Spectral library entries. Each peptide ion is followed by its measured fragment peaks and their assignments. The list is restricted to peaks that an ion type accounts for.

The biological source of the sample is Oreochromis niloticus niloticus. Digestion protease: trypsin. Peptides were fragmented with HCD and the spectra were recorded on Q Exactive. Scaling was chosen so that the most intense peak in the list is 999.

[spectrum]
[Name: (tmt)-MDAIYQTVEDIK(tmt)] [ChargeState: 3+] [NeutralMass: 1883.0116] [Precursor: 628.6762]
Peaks
101.0712 140 (Imm-Q); 102.0552 64 (Imm-E); 104.0531 68 (Imm-M); 136.0756 999 (Imm-Y); 173.1283 135 (int. TV-CO);
183.1128 32 (int. TV-H2O); 201.1230 113 (int. TV); 230.1697 431 (tag ion); 292.1284 94 (int. YQ); 361.2093 34 (b1+);
376.2752 777 (y1+); 476.2372 200 (b2+); 489.3593 375 (y2+); 519.2792 44 (a3+); 547.2742 449 (b3+);
604.3866 219 (y3+); 632.3634 99 (a4+); 660.3585 717 (b4+); 715.4175 57 (y4-H2O+); 733.4288 348 (y4+);
795.4266 58 (a5+); 823.4212 248 (b5+); 832.4971 66 (y5+); 933.5408 41 (y6+); 951.4777 98 (b6+);
1034.5164 77 (b7-H2O+)
Probability correct: 99%

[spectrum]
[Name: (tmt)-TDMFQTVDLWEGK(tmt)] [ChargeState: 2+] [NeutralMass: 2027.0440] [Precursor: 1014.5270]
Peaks
120.0807 62 (Imm-F); 159.0914 104 (Imm-W); 230.1698 999 (tag ion); 303.2224 98 (a1+); 331.2173 210 (b1+);
376.2751 248 (y1+); 433.2968 751 (y2+); 446.2444 950 (b2+); 549.2902 75 (a3+); 562.3394 326 (y3+);
577.2850 362 (b3+); 696.3585 132 (a4+); 724.3531 259 (b4+); 748.4186 317 (y4+); 824.4167 88 (a5+);
852.4112 293 (b5+); 861.5023 430 (y5+); 925.4644 38 (a6+); 935.4490 68 (b6-H2O+); 953.4591 169 (b6+);
976.5294 230 (y6+); 1005.5214 113 (parent-H2O++); 1034.5146 48 (b7-H2O+); 1052.5283 100 (b7+); 1075.5975 117 (y7+);
1167.5537 483 (b8+); 1176.6440 139 (y8+); 1280.6378 158 (b9+); 1287.6825 38 (y9-NH3+); 1304.7029 68 (y9+);
1451.7720 71 (y10+); 1466.7183 42 (b10+); 1467.7211 42 (b10+ 13C); 1582.8103 74 (y11+); 1595.7610 59 (b11+);
1697.8384 33 (y12+)
Probability correct: 99%

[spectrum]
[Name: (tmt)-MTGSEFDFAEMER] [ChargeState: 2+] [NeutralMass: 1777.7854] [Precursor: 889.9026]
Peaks
102.0554 92 (Imm-E); 104.0533 95 (Imm-M); 112.0873 94 (Imm-R-NH3); 120.0811 622 (Imm-F); 158.0926 104 (y1-NH3+);
175.1192 843 (y1+); 201.0872 56 (int. AE); 219.1130 63 (int. FA); 230.1704 999 (tag ion); 233.0956 51 (int. EM-CO);
261.0907 105 (int. EM); 263.1028 119 (int. FD); 287.1351 121 (y2-NH3+); 304.1618 71 (y2+); 333.2160 315 (a1+);
348.1557 68 (int. FAE); 361.2111 433 (b1+); 418.1761 121 (y3-NH3+); 434.2642 60 (a2+); 435.2028 297 (y3+);
462.2593 151 (b2+); 519.2806 96 (b3+); 564.2446 45 (y4+); 578.3181 39 (a4+); 606.3126 109 (b4+);
635.2838 67 (y5+); 707.3613 68 (a5+); 735.3560 276 (b5+); 782.3515 824 (y6+); 854.4308 41 (a6+);
880.8954 112 (parent-H2O++); 882.4258 65 (b6+); 897.3799 39 (y7+); 979.4412 38 (b7-H2O+); 997.4508 629 (b7+);
1044.4465 126 (y8+); 1144.5199 121 (b8+); 1173.4901 37 (y9+); 1215.5565 106 (b9+); 1260.5222 37 (y10+);
1317.5417 137 (y11+); 1344.6014 136 (b10+); 1418.5923 251 (y12+); 1475.6372 34 (b11+)
Probability correct: 99%

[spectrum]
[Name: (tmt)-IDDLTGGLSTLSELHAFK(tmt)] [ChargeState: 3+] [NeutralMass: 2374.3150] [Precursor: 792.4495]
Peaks
102.0556 101 (Imm-E); 110.0718 999 (Imm-H); 120.0812 351 (Imm-F); 171.0771 36 (int. ST-H2O); 183.1134 40 (int. LS-H2O);
189.0873 35 (int. ST); 201.1237 80 (int. LS); 209.1034 144 (int. HA); 230.1706 484 (tag ion); 251.1513 119 (int. LH);
366.2238 319 (y4++); 376.2766 635 (y1+); 458.2818 119 (b2+); 523.3455 604 (y2+); 573.3094 228 (b3+);
594.3827 808 (y3+); 686.3923 129 (b4+); 731.4415 446 (y4+); 786.4434 65 (parent-H2O+++); 787.4412 117 (b5+);
844.4557 64 (b6+); 844.5246 104 (y5+); 901.4851 443 (b7+); 1014.5724 165 (b8+); 1060.5962 94 (y7+);
1083.5814 66 (b9-H2O+); 1101.5959 93 (b9+); 1184.6335 74 (b10-H2O+); 1202.6392 93 (b10+); 1315.7257 37 (b11+);
1531.7932 104 (b13+); 1644.8787 95 (b14+)
Probability correct: 99%

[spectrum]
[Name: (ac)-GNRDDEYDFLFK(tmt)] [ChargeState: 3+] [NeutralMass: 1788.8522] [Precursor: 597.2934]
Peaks
100.0400 21 (b1+); 102.0555 30 (Imm-E); 120.0813 999 (Imm-F); 136.0761 329 (Imm-Y); 230.1706 131 (tag ion);
235.1083 37 (int. DF-CO); 263.1030 14 (int. DF); 279.0980 51 (int. YD); 370.1837 26 (b3+); 376.2765 375 (y1+);
485.2126 29 (b4+); 523.3456 636 (y2+); 583.2133 15 (b5-NH3+); 600.2390 139 (b5+); 636.4302 115 (y3+);
701.2864 34 (a6+); 729.2822 177 (b6+); 783.4988 18 (y4+); 864.3483 14 (a7+); 892.3454 27 (b7+);
1007.3718 494 (b8+); 1126.4451 23 (a9+); 1154.4415 81 (b9+)
Probability correct: 99%

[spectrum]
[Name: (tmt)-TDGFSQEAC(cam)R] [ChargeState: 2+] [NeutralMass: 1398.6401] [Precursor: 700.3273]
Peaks
101.0714 109 (Imm-Q); 102.0555 155 (Imm-E); 112.0873 240 (Imm-R-NH3); 120.0812 252 (Imm-F); 133.0433 343 (Imm-C(cam));
158.0928 277 (y1-NH3+); 175.1194 935 (y1+); 216.0981 131 (int. SQ); 230.1705 928 (tag ion); 232.0754 158 (int. AC(cam));
258.1089 146 (int. QE); 303.2234 158 (a1+); 318.1236 471 (y2-NH3+); 331.2182 238 (b1+); 335.1508 98 (y2+);
389.1614 195 (y3-NH3+); 406.1877 602 (y3+); 446.2458 999 (b2+); 503.2680 240 (b3+); 622.3419 211 (a4+);
650.3365 405 (b4+); 691.3231 247 (parent-H2O++); 719.3571 121 (b5-H2O+); 737.3682 239 (b5+); 750.3223 146 (y6+);
865.4273 303 (b6+); 954.4117 994 (y8+); 966.4745 98 (a7+); 994.4698 459 (b7+); 1065.5070 223 (b8+);
1069.4392 246 (y9+)
Probability correct: 99%